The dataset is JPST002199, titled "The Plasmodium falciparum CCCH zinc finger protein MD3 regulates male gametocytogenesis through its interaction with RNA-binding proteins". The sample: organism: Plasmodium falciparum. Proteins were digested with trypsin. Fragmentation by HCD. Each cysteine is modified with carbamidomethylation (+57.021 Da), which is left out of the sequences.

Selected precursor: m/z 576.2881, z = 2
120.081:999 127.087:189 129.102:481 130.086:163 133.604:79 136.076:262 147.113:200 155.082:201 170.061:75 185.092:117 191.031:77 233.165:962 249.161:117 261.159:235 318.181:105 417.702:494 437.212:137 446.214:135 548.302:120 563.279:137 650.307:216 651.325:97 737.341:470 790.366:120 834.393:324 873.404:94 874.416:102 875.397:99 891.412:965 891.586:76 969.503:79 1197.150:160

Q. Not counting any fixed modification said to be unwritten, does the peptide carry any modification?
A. No modification to report.

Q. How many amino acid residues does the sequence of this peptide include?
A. The peptide is 11 residues long.

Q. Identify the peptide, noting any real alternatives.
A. LFGPSSSNNTK
Confidence in the match: 0.99

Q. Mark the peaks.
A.
m/z 120.081: imm(F)
m/z 127.087: int. GP-CO
m/z 129.102: y1-H2O
m/z 130.086: y1-NH3
m/z 147.113: y1
m/z 155.082: int. GP
m/z 185.092: int. PS
m/z 233.165: a2
m/z 261.159: b2
m/z 318.181: b3
m/z 417.702: y8^2+
m/z 437.212: y9-H2O^2+
m/z 446.214: y9^2+
m/z 563.279: y5
m/z 650.307: y6
m/z 737.341: y7
m/z 790.366: b8
m/z 834.393: y8
m/z 873.404: y9-H2O
m/z 891.412: y9